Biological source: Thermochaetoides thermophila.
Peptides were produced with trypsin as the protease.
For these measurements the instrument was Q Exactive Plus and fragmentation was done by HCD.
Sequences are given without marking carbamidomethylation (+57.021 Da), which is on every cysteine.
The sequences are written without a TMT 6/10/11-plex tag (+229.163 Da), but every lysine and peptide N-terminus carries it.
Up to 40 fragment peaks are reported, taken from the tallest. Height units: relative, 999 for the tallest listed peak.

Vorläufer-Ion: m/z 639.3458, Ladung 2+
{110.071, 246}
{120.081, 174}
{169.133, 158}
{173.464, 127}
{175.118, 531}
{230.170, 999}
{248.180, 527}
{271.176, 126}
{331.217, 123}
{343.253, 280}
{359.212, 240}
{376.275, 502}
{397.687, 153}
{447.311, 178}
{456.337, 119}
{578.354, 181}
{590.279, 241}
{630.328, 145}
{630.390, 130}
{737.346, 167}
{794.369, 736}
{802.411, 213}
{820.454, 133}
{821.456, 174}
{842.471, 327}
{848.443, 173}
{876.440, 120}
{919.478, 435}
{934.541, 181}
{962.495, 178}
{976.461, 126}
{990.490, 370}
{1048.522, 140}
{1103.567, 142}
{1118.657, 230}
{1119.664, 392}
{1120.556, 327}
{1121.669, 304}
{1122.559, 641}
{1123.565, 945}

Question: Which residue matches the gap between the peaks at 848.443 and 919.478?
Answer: Gap of 71.035 observed, consistent with residue mass 71.037 for alanine (A).

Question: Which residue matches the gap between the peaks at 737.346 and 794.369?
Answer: The gap equals 57.023 and corresponds to glycine (G), which has a residue mass of 57.021.

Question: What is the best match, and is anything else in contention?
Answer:
#1 EACFGPVLR [almost certain, 99%]

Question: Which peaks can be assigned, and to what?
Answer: y1 at 175.12, y5++ at 271.18, y7 at 848.44, y8 at 919.48, b1 at 359.21, b3 at 590.28, b4 at 737.35, b5 at 794.37, b7 at 990.49, b8 at 1103.57, a1 at 331.22, a7 at 962.50, immonium F at 120.08, whole tag at 230.17